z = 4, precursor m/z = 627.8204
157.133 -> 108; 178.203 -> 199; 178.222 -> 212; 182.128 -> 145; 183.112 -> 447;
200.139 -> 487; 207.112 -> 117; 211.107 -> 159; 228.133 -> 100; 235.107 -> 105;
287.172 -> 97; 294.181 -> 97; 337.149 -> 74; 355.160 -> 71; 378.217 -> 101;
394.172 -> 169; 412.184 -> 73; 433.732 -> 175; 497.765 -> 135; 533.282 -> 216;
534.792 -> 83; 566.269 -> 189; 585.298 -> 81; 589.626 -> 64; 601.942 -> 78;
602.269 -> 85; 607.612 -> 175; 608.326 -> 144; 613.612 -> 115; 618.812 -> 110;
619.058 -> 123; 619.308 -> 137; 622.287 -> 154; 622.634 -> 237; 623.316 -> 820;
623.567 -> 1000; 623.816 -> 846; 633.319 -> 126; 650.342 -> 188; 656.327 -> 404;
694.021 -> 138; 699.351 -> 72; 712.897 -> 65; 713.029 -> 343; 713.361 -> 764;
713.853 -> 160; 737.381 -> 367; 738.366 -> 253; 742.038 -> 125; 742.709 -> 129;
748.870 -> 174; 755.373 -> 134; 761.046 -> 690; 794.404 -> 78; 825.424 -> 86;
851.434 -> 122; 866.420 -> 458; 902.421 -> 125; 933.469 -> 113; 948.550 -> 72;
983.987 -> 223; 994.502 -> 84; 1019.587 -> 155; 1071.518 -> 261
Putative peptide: QVGSGITTDRVEAEAKESGPTTFK
P(correct): 99%
Modifications: none
Chemical formula: C106H174N30O40
Calculated monoisotopic mass: 2507.2504 Da
Mass error: +0.8 ppm
Explained intensity: 62%
Backbone bonds with an ion: 14 of 23
Measured neutral mass: 2507.252 Da
Labelled peaks: 623.567 is p-NH3++++, 623.816 is p-NH3++++ iso1, 623.316 is p-H2O++++, 713.361 is y20+++ iso1, 761.046 is y22+++, 200.139 is a2, 866.420 is y8, 656.327 is y18+++, 737.381 is y7, 713.029 is y20+++, 738.366 is y14-H2O++, 983.987 is y18++, 533.282 is y10++, 650.342 is y6, 748.870 is b15-H2O++, 211.107 is b2-NH3, 694.021 is y19+++, 497.765 is y9++, 633.319 is y12++, 742.038 is y21+++, 933.469 is y17++, 228.133 is b2, 294.181 is y2, 825.424 is y15++, 412.184 is b5-NH3, 355.160 is b4-NH3

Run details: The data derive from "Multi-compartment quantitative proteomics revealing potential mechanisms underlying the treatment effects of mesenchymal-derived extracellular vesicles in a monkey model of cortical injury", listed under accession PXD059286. Sample origin: Macaca mulatta. Sample details: material: depleted plasma; health: cortical injury of primary motor cortex; time: 14 days after injury (before second infusion). Digestion enzyme: trypsin. The instrument was Orbitrap Fusion Lumos, and the fragmentation method was HCD.